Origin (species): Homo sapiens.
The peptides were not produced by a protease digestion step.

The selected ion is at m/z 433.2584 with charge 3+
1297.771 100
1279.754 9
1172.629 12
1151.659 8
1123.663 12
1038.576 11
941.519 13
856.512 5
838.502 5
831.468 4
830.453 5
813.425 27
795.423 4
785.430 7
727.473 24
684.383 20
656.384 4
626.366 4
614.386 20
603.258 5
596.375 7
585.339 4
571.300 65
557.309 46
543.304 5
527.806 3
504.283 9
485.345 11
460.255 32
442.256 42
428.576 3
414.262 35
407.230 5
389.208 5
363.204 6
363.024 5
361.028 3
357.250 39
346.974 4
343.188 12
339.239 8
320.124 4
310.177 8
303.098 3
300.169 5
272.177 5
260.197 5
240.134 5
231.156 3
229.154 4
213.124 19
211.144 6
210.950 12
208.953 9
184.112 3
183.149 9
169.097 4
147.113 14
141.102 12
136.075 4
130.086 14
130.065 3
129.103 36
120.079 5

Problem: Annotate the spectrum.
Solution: y1-H2O at 129.103, y1-NH3 at 130.086, y1 at 147.113, internal PL-CO at 183.149, internal PL at 211.144, y2 at 260.197, y3-H2O at 339.239, b2 at 343.188, y3 at 357.250, a3 at 414.262, b3 at 442.256, y4 at 485.345, a4 at 543.304, b4 at 571.300, y5-H2O at 596.375, y5 at 614.386, a5 at 656.384, b5 at 684.383, y6 at 727.473, a6 at 785.430, b6 at 813.425, y7-H2O at 838.502, y7 at 856.512, b7 at 941.519, b8 at 1038.576, a9 at 1123.663, b9 at 1151.659, precursor at 1297.771

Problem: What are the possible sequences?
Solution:
  RWVELEKPLK (confidence 99%)

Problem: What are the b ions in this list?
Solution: b2, b3, b4, b5, b6, b7, b8 and b9.

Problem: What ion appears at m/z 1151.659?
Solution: The ion observed at m/z 1151.659 is b9. It represents the first 9 residues (RWVELEKPL), charge 1+.

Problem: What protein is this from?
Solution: Tyrosine-protein phosphatase non-receptor type 14 (PTPN14, Q15678), residues 74 to 83.